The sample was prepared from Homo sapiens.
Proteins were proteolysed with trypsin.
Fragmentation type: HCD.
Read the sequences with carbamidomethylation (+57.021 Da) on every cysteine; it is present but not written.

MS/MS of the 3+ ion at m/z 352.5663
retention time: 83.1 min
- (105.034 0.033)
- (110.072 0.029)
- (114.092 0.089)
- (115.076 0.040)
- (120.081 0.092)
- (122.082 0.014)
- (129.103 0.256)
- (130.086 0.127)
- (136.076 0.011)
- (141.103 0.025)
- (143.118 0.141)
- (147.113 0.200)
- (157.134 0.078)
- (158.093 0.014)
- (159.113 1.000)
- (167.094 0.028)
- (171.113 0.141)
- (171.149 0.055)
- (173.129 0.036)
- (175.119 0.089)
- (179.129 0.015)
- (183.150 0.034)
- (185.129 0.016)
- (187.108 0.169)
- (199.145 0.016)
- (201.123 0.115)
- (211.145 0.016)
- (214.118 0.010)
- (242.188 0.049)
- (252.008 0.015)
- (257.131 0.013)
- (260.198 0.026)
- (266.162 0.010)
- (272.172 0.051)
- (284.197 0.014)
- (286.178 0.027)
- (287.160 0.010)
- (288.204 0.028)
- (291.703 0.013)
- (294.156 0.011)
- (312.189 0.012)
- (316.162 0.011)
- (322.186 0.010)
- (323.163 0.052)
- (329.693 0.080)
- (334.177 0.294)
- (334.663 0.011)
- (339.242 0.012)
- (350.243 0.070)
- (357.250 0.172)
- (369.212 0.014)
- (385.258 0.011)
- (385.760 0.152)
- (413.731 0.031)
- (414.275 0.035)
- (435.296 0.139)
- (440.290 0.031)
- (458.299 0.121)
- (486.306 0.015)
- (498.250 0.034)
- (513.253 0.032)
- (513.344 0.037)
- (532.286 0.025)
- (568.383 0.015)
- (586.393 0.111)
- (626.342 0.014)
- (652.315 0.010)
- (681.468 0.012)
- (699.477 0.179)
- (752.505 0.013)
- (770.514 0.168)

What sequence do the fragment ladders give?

Precursor m/z = 352.5663, charge = 3+, neutral mass = 1054.677 Da.

y ladder from the C-terminus, baseline water + proton = 19.018:
y1 147.113: +128.095 = K
y2 260.198: +113.085 = L/I
y3 357.250: +97.052 = P
y4 458.299: +101.049 = T
y5 586.393: +128.094 = K
y6 699.477: +113.084 = L/I
y7 770.514: +71.037 = A
Mass difference, last y ion to MH+: 285.17 = an open gap

b series, N-terminal residue first, counted from a proton (1.007):
b2 187.108: +186.101 = a gap consistent with S + V
b3 286.178: +99.070 = V

These singly charged ions give only part of the sequence: [186.101 Da]VALKTPLK. L stands for leucine or isoleucine, which have the same mass.

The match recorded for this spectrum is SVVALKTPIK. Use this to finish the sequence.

186.101: SV, 186.100 by calculation
Whole peptide: calculated 1054.675 Da, measured 1054.677.

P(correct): 99%
Peak assignments:
y1 +K	147.113
y2 +I	260.198
y3 +P	357.250
y3^2	179.129
y4 +T	458.299
y5 +K	586.393
y6 +L	699.477
y6^2	350.243
y7 +A	770.514
y7^2	385.760
y8^2 +V	435.296
b2 +SV	187.108
b3 +V	286.178
y1-H2O	129.103
y1-NH3	130.086
y2-H2O	242.188
y3-H2O	339.242
y4-H2O	440.290
y5-H2O	568.383
y6-H2O	681.468
y7-H2O	752.505
a2	159.113
int(VA-CO)	143.118
int(AL-CO)	157.134
int(VA)	171.113
int(VV-CO)	171.149
int(PI-CO)	183.150
int(AL)	185.129
int(VV)	199.145
int(PI)	211.145
int(VAL)	284.197
int(ALKT)	414.275